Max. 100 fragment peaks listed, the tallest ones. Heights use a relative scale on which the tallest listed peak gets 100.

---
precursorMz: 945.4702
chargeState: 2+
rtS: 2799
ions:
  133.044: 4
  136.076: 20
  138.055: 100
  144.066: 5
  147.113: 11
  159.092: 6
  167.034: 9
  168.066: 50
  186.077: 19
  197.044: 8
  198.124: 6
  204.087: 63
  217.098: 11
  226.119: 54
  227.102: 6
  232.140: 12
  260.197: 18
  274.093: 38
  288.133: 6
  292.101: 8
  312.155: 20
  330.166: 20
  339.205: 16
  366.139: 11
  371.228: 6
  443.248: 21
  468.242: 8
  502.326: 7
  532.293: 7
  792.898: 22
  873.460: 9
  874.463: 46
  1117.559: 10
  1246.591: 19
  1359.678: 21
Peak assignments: 147.11 y1 +K | 260.20 y2 +L | 874.46 y7 | 1117.56 y9 +NE | 1246.59 y10 +E | 1359.68 y11 +I | 792.90 y13++ +PQ | 217.10 b2-H2O | 288.13 b3-H2O | 339.21 int(PQI) | 468.24 int(PQIE) | 159.09 Imm-W
First choice: FSAPQIENEPETWTLK (probable, 90%)
Formula: C86H128N20O28; Precursor error: +2.7 ppm; Share of listed intensity explained: 28%; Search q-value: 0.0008; Stretches of unproven order: F1-A3, P4-Q5, N8-E9, P10-T14

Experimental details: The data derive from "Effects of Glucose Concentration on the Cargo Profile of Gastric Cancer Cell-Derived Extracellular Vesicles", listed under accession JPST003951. Origin (species): Mus musculus. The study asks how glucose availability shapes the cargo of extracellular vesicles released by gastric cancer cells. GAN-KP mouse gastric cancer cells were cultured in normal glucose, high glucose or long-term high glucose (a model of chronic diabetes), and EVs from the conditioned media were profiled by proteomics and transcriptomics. The sample: strain: GAN-KP gastric cancer cells; material: extracellular vesicles from conditioned medium. The digest was prepared with trypsin. Instrument for these spectra: Q Exactive.